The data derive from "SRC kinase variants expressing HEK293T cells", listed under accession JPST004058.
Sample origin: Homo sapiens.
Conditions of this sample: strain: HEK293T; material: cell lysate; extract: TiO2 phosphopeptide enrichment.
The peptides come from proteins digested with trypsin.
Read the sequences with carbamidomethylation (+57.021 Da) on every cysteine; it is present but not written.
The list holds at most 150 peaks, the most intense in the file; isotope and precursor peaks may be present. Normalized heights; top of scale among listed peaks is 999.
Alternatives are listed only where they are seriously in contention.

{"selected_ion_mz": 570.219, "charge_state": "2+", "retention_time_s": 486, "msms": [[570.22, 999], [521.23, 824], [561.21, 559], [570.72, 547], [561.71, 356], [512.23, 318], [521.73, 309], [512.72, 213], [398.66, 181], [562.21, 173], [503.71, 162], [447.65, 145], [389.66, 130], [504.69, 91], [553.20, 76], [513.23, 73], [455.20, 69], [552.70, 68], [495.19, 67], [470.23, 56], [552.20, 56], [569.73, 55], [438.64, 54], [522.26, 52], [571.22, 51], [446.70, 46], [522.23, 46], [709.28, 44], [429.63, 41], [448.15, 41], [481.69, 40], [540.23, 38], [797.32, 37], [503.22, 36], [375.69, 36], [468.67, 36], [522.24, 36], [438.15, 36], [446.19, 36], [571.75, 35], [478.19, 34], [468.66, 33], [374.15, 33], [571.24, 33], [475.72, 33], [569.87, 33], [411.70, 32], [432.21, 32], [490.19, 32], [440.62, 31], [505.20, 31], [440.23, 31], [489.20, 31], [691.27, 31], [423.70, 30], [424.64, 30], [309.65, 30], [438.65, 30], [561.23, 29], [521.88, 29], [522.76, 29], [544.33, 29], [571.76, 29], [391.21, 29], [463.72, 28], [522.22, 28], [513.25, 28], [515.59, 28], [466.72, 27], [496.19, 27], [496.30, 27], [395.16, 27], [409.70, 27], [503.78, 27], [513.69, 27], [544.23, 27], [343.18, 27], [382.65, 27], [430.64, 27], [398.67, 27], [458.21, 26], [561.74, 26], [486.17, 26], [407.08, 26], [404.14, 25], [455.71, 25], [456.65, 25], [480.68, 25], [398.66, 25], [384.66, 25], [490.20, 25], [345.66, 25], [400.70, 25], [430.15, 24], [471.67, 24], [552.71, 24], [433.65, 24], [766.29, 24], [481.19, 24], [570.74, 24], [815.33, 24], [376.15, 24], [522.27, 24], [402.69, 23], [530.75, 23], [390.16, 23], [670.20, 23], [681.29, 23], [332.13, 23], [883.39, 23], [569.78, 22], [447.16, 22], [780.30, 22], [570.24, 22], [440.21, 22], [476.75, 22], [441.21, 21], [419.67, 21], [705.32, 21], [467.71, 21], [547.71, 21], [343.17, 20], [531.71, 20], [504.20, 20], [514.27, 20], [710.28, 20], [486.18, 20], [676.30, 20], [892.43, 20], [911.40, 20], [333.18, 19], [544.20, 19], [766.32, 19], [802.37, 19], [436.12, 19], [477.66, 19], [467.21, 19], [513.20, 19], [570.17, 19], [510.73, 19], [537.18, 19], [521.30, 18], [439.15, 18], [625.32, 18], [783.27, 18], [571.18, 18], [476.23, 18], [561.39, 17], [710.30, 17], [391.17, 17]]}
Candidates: {"EGRCS(ph)HSLN": "good, 95%"}
Mods: phosphorylation on S5 | Monoisotopic mass: 1138.4227 Da | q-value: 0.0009 | Taxon: Homo sapiens
Peaks accounted for:
333.18 → y3 +SLN
470.23 → y4 +H
343.17 → b3 +EGR
670.20 → b5 +CS(ph)
404.14 → b6(2+) +H
447.65 → b7(2+) +S
504.20 → b8(2+) +L
468.67 → y7-17(2+)
486.17 → b4-17
709.28 → b6-98
398.66 → b7-98(2+)
438.64 → b7-18(2+)
455.20 → b8-98(2+)
495.19 → b8-18(2+)
521.23 → p-98(2+)
561.21 → p-18(2+)
570.22 → p(2+)
448.15 → b7(2+) isotope
521.73 → p-98(2+) isotope
522.23 → p-98(2+) 2nd isotope
561.71 → p-18(2+) isotope
570.72 → p(2+) isotope
571.22 → p(2+) 2nd isotope
710.28 → b6-98 isotope